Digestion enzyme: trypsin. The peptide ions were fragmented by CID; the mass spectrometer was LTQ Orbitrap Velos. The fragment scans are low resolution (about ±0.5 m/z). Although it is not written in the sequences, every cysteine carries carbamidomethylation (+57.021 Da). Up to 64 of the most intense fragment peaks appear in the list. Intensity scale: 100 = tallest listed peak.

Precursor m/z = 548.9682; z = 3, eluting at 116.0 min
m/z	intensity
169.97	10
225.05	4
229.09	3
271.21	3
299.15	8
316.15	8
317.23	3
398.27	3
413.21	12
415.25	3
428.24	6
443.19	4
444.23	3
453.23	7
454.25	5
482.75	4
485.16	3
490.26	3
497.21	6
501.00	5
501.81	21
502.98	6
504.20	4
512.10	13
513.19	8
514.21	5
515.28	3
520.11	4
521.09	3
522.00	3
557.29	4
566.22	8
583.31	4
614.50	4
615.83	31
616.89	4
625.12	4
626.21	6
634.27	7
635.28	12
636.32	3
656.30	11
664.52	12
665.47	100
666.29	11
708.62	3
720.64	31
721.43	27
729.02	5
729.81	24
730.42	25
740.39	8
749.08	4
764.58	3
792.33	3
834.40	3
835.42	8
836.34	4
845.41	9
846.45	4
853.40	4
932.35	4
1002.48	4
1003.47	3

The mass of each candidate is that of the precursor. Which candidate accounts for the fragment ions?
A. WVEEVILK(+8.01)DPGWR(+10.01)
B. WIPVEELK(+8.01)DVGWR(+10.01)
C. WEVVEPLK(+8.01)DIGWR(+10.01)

C, that is, WEVVEPLK(+8.01)DIGWR(+10.01). Matched b and y ion counts: 8 for A, 6 for B and 17 for C.

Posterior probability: 99%
Assigned peaks: 428.24 y3 +GWR(+10.01), 656.30 y5 +DI, 792.33 y6 +K(+8.01), 1002.48 y8 +PL, 501.81 y8++, 566.22 y9++ +E, 615.83 y10++ +V, 665.47 y11++ +V, 729.81 y12++ +E, 316.15 b2 +WE, 415.25 b3 +V, 740.39 b6 +VEP, 853.40 b7 +L, 835.42 b7-H2O, 836.34 b7-H2O 13C, 1003.47 y8 13C